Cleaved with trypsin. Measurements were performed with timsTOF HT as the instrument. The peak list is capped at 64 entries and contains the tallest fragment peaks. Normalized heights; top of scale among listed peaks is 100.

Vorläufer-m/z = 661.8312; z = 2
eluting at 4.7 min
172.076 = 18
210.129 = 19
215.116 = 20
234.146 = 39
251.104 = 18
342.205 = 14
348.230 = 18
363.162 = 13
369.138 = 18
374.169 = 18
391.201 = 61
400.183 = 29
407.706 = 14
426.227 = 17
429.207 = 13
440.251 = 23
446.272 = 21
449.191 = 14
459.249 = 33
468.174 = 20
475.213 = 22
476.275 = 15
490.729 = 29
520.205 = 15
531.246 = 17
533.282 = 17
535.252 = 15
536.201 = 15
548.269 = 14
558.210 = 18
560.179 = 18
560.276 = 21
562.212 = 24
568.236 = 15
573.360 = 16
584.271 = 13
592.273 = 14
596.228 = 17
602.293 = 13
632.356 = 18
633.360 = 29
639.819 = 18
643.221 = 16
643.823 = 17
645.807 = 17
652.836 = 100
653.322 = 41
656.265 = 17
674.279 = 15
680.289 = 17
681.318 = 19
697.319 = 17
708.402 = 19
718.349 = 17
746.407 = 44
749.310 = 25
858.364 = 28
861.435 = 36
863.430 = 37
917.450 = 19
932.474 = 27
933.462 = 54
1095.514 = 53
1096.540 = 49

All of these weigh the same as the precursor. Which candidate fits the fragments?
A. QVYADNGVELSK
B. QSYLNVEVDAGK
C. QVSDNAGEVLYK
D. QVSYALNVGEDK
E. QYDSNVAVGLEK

Answer: A, QVYADNGVELSK. The b and y ion matches total 9 for A, 1 for B, 3 for C, 3 for D and 0 for E.

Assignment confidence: confident, 99%
Ions assigned: 234.146 -> y2, 342.205 -> internal VEL, 374.169 -> b3-NH3, 391.201 -> b3, 400.183 -> internal NGVE, 459.249 -> y4-NH3, 476.275 -> y4, 548.269 -> y10^2, 632.356 -> y6, 652.836 -> parent-H2O^2, 653.322 -> parent-NH3^2, 674.279 -> b6-NH3, 746.407 -> y7, 861.435 -> y8, 932.474 -> y9, 1095.514 -> y10